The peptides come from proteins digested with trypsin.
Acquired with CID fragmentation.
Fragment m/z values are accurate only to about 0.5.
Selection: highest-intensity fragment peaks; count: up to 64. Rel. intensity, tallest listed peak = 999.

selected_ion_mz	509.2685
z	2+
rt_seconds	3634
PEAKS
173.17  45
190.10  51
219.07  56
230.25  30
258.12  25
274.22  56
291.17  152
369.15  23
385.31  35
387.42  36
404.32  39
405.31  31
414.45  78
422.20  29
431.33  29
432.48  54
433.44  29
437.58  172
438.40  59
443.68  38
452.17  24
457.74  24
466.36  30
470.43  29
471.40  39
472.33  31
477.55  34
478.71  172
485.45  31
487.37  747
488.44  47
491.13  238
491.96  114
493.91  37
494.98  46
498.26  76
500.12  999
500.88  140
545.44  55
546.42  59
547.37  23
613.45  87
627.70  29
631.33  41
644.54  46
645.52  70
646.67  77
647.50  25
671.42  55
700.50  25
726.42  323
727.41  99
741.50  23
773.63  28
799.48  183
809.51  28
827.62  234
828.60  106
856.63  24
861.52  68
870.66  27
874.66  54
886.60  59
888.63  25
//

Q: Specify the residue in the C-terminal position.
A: Leucine or isoleucine, symbol L/I.

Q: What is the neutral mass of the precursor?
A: Taking the proton mass 1.00728 off the m/z and then multiplying by 2 gives 1016.522 Da.

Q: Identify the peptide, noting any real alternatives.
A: (carb)-ITEQRGASI - 90%

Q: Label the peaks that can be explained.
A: 230.25 a(2); 258.12 b(2); 369.15 b(3)-H2O; 498.26 b(4)-NH3; 500.12 precursor-H2O(2+); 613.45 y(6)-H2O; 631.33 y(6); 671.42 b(5); 799.48 b(7); 861.52 y(8); 886.60 b(8)

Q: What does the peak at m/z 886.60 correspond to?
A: m/z 886.60, ion b(8), the first 8 residues (ITEQRGAS), charge 1+.

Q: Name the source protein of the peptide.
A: Lichenan-specific phosphotransferase enzyme IIA component (licA, P46319), residues 102 to 110.

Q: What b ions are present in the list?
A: b2, b5, b7 and b8.